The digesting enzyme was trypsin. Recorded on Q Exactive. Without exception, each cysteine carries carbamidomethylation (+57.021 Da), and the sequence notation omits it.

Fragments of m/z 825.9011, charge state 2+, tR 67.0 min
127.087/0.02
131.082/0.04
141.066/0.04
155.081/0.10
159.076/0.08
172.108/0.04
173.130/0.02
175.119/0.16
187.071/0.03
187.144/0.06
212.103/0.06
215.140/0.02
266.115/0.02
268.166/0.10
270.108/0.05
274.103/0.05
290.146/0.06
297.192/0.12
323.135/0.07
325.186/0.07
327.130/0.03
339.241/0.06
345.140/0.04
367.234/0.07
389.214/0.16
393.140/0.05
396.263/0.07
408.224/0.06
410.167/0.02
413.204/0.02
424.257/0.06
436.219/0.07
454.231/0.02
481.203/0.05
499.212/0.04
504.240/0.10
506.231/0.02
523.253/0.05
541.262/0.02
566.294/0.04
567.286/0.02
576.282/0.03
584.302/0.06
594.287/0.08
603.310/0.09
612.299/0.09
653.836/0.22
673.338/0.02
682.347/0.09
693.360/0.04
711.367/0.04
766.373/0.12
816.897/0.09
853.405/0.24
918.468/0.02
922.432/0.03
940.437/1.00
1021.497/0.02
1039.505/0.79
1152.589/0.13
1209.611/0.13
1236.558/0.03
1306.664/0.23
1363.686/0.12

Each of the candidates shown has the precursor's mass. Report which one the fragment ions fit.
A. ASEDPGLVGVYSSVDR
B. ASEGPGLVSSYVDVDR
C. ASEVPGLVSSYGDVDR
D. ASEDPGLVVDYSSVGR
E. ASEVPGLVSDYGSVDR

B. Matched b and y ion counts: 6 for A, 20 for B, 8 for C, 4 for D and 7 for E.

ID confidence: very strong, 99%
Ion assignments: internal GP-CO 127.087, a2 131.082, b2-H2O 141.066, internal GP 155.081, b2 159.076, y1 175.119, internal EG 187.071, internal GPG 212.103, internal PGL 268.166, b3-H2O 270.108, internal SEG 274.103, y2 290.146, internal GPGL 325.186, b4-H2O 327.130, b4 345.140, internal PGLV 367.234, y3 389.214, b6-H2O 481.203, b6 499.212, y4 504.240, a7 584.302, b7-H2O 594.287, y5 603.310, b7 612.299, y12 2+ 653.836, y13-H2O 2+ 673.338, y13 2+ 682.347, b8-H2O 693.360, b8 711.367, y6 766.373, precursor-H2O 2+ 816.897, y7 853.405, y8-H2O 922.432, y8 940.437, y9-H2O 1021.497, y9 1039.505, y10 1152.589, y11 1209.611, y12 1306.664, y13 1363.686